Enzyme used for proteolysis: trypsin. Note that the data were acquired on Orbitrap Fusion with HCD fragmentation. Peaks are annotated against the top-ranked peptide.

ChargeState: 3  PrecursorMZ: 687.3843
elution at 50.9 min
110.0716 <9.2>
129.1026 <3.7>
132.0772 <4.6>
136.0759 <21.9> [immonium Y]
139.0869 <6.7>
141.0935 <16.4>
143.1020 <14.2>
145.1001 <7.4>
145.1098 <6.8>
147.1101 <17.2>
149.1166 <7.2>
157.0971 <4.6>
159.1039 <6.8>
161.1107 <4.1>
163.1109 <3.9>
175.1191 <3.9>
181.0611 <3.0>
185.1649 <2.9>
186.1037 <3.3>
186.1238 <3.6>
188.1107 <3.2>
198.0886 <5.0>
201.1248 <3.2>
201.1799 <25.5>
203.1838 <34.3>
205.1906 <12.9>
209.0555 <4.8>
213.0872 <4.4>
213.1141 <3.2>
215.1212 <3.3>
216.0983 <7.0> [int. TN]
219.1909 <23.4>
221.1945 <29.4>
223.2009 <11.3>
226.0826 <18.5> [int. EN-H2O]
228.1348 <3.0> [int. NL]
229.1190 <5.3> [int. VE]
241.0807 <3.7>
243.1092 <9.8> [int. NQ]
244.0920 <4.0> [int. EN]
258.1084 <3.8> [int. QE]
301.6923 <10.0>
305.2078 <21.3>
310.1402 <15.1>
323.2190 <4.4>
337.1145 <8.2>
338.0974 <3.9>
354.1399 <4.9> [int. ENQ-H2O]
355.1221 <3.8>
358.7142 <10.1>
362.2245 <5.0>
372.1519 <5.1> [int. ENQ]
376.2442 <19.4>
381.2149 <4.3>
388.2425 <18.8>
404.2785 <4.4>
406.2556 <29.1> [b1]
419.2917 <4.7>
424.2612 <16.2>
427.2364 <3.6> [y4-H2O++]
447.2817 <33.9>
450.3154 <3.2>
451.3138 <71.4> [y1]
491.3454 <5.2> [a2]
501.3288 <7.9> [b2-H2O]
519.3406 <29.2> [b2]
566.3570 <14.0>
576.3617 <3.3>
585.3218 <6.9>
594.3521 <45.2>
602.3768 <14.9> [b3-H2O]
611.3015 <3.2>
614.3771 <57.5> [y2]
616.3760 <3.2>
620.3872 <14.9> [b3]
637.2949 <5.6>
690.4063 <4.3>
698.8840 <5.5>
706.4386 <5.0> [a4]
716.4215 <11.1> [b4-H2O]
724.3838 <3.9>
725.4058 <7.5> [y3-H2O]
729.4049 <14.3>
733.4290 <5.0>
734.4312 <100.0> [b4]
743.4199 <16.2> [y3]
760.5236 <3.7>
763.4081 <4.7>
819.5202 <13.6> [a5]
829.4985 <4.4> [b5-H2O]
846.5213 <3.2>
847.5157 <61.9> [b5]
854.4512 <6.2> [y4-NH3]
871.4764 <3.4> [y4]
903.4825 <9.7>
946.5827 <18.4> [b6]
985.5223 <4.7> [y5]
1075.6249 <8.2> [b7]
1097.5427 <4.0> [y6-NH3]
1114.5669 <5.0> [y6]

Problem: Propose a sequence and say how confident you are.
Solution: [iTRAQ8plex]-TITNLVENQEYK[iTRAQ8plex], confident

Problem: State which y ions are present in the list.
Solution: y1, y2, y3, y4, y5 and y6.

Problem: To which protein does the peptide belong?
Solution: Titin (A0A480SN35), residues 16592 to 16603; number of other genes with the same peptide: 19.

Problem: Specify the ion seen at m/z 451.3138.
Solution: m/z 451.3138 is labelled y1, which refers to the last residue (K), charge 1+.